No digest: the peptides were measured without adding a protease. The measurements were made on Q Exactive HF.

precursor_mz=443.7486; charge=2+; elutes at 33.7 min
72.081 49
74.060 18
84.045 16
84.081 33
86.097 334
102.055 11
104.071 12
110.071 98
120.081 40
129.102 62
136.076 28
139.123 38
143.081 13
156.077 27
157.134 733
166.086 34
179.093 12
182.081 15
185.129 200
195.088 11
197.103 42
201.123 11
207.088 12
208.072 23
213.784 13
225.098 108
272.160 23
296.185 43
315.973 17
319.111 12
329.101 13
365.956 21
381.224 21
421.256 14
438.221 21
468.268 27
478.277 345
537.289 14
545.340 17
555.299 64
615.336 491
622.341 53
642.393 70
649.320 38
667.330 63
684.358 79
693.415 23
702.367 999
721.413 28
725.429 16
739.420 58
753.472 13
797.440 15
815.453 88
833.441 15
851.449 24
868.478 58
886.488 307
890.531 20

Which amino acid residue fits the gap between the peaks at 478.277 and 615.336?
The peaks are 137.059 apart, matching histidine (H) with residue mass 137.059.

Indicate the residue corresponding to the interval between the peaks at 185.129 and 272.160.
A gap of 87.031 fits serine (S), residue mass 87.032.

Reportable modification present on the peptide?
Nope.

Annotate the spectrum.
y1+ +F 166.086
y3+ +RV 421.256
y4+ +G 478.277
y5+ +H 615.336
y6+ +S 702.367
y7+ +I 815.453
b2+ +AI 185.129
b3+ +S 272.160
b6+ +HGR 622.341
b7+ +V 721.413
y6-H2O+ 684.358
y7-H2O+ 797.440
a2+ 157.134
a7+ 693.415
parent+ 886.488
int. HG 195.088
int. SH-CO 197.103
int. IS 201.123
int. SH-H2O 207.088
int. SH 225.098
int. SHGR 438.221
V immonium 72.081
L/I immonium 86.097
H immonium 110.071
F immonium 120.081

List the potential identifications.
AISHGRVF
Assignment confidence: 0.99

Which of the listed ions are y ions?
y1, y3, y4, y5, y6 and y7.

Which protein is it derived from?
Large ribosomal subunit protein bL17m (MRPL17, Q9NRX2, Homo sapiens), residues 8 to 15.